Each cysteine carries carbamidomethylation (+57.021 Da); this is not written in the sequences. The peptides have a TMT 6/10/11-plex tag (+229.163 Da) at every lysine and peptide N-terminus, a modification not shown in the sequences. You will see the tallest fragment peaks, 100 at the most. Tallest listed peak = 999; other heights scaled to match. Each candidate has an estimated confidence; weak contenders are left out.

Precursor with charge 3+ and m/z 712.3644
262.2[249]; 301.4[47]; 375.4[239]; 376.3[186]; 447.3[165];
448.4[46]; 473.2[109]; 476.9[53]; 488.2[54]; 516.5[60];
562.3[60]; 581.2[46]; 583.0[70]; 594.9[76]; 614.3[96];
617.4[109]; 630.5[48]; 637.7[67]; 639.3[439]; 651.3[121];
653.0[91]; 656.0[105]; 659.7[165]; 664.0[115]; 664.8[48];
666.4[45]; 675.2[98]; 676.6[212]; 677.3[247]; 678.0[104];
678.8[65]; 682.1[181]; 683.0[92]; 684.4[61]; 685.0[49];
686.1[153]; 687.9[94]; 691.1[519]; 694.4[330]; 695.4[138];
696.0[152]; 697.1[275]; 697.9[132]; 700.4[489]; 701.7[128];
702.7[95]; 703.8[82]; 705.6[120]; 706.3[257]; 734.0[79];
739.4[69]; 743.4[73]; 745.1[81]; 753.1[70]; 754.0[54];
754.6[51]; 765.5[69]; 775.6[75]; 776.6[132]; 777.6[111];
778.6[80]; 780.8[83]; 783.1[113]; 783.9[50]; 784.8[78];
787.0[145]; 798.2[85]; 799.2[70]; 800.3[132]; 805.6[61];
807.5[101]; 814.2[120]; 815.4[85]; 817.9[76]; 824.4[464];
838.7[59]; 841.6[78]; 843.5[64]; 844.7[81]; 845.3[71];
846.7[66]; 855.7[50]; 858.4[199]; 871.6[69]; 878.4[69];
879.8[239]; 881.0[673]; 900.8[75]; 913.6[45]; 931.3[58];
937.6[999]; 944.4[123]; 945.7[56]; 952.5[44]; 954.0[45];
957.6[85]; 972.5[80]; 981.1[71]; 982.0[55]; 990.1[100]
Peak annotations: 262.2 -> y2, 375.4 -> y3, 488.2 -> y4, 617.4 -> y5, 639.3 -> b10²⁺, 696.0 -> b11²⁺, 700.4 -> b4-H2O or y13-H2O²⁺, 824.4 -> b13²⁺, 858.4 -> y7 or b6-H2O, 881.0 -> b14²⁺, 937.6 -> b15²⁺, 957.6 -> y8
Rank 1: ACPCASSSQVLQELLSR
Assignment confidence: 90%
PTMs: only the fixed ones; Chemical formula: C85[13C]4H152N25[15N]O30S2; Calculated mass: 2134.0714 Da; Matched intensity: 32%; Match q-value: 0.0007; Protein match: Tenascin-R (Tnr, Q8BYI9); Species: Mus musculus; Order not shown by the fragments: A1-Q9, S16-R17

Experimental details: The sample analysed here came from Mus musculus. Peptides were produced with trypsin as the protease. Fragmentation used: CID. Fragment m/z values are accurate only to about 0.5.